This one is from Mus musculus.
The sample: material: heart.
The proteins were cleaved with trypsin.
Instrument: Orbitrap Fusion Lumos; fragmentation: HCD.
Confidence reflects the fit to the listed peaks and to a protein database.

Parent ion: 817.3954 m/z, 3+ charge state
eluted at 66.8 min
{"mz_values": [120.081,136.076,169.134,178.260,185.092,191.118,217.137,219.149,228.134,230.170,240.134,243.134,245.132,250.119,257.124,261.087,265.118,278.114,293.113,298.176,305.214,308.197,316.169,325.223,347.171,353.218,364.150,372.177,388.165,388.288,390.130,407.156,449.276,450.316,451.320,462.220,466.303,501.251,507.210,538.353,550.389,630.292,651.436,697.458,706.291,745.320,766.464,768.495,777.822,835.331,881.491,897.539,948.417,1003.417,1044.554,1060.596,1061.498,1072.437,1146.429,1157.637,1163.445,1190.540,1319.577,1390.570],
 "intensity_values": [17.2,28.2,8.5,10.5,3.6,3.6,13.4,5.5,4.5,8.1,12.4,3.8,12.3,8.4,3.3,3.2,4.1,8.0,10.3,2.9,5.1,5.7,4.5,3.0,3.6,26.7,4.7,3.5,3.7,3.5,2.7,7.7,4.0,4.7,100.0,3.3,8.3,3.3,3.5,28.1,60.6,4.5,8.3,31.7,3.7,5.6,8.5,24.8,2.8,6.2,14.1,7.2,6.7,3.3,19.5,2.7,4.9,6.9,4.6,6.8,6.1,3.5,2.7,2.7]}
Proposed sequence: LMAGQEDSNGC[+57.0215]INYEAFVK[+304.2071] [near certain, 99%]
Modifications: carbamidomethylation on C11 and a TMTpro tag on K19
Monoisotopic mass: 2449.1578 Da
Mass error: +2.7 ppm
Bond coverage: 13 of 18
Protein match: Myosin light chain 3 (Myl3, P09542)
Location: 181-199
Organism: Mus musculus
Measured neutral mass: 2449.164 Da
Peak assignments: y1 at 451.320; y2 at 550.389; y3 at 697.458; y4 at 768.495; y5 at 897.539; y5^2+ at 449.276; y6 at 1060.596; b2 at 245.132; b3 at 316.169; b5 at 501.251; b6 at 630.292; b7 at 745.320; b10 at 1003.417; b11 at 1163.445; b13 at 1390.570; b11-17 at 1146.429; a2 at 217.137; internal IN at 228.134; internal NY-28 at 250.119; internal AGQ at 257.124; internal YE-28 at 265.118; internal NY at 278.114; internal YE at 293.113; internal YEA at 364.150; internal C[+57.0215]IN at 388.165; internal NYE at 407.156; immonium F at 120.081; immonium Y at 136.076; whole tag at 305.214